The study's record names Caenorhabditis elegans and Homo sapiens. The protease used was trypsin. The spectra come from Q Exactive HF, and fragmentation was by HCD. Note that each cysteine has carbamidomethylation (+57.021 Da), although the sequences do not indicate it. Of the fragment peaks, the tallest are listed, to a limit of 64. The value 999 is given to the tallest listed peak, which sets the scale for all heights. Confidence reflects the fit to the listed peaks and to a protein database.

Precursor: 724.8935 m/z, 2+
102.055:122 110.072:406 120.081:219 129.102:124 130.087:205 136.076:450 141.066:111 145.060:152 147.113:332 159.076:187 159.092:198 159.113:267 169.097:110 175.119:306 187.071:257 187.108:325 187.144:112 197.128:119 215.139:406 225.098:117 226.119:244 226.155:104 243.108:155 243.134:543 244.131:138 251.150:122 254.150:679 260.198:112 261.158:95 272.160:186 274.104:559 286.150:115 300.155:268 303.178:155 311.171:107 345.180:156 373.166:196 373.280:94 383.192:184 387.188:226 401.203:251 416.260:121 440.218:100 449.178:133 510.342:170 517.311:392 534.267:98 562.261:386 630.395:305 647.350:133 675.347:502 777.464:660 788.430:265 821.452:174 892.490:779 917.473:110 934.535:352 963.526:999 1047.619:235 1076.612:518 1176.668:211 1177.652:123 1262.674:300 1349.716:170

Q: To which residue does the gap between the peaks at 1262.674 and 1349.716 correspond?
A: Observed difference: 87.042. Matching residue: serine (S). Residue mass: 87.032.

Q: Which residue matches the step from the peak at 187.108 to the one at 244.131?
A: That is a gap of 57.023, so it matches glycine (G) (residue mass 57.021).

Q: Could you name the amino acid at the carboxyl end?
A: Arginine, R.

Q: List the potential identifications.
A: VSGELADFLTIQR 0.99

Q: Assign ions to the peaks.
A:
* 175.119 = y(1)+
* 303.178 = y(2)+
* 416.260 = y(3)+
* 517.311 = y(4)+
* 630.395 = y(5)+
* 777.464 = y(6)+
* 892.490 = y(7)+
* 963.526 = y(8)+
* 1076.612 = y(9)+
* 1262.674 = y(11)+
* 1349.716 = y(12)+
* 187.108 = b(2)+
* 244.131 = b(3)+
* 286.150 = y(2)-NH3+
* 169.097 = b(2)-H2O+
* 226.119 = b(3)-H2O+
* 159.113 = a(2)+
* 145.060 = SG internal
* 159.076 = GE-CO internal
* 187.071 = GE internal
* 187.144 = LT-CO internal
* 197.128 = LT-H2O internal
* 215.139 = LT internal
* 243.134 = EL internal
* 261.158 = FL internal
* 274.104 = SGE internal
* 300.155 = GEL internal
* 387.188 = SGEL internal
* 102.055 = imm. E
* 120.081 = imm. F

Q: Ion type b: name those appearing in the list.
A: b2 and b3.

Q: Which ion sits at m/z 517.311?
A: The ion observed at m/z 517.311 is y(4)+. It represents the last 4 residues (TIQR), charge 1+.

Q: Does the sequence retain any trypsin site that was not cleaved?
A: No missed sites.

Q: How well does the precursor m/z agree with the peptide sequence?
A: m/z calculated: 724.8908. Resulting error: +3.7 ppm.